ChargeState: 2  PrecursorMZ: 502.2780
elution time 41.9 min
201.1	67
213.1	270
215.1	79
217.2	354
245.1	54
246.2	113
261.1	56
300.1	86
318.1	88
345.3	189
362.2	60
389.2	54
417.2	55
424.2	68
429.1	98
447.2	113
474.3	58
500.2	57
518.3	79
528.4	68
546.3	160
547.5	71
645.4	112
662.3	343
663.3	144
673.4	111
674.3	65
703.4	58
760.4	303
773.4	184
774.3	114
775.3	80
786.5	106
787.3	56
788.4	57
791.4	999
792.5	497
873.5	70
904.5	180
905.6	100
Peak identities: 791.4 (y7) | 792.5 (y7 M+1) | 662.3 (y6) | 213.1 (b2) | 345.3 (y3) | 773.4 (y7-18) | 904.5 (y8) | 663.3 (y6 M+1) | 774.3 (y7-18 M+1) | 246.2 (y2) | 645.4 (y6-17) | 905.6 (y8 M+1) | 474.3 (y4)
Shortlist:
  VIEGMEVVK 99%
Elemental formula: C44H78N10O14S | Explained intensity: 56% | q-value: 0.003 | Protein match: Photosynthetic NDH subunit of lumenal location 5, chloroplastic (PNSL5, Q9ASS6) | Protein's organism: Arabidopsis thaliana | Precursor neutral mass: 1002.541 Da | Order taken from the database: G4-M5, V8-K9

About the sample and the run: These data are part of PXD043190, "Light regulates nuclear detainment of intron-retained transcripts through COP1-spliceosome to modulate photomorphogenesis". This sample is of Arabidopsis thaliana origin. Sample conditions: genotype: DCS5 overexpression (YFP tag); treatment: immunoprecipitation bait DCS5 (YFP tag). Proteins were proteolysed with trypsin. Run on Orbitrap Fusion, fragmented with HCD. Expect fragment mass errors of up to 0.5 m/z.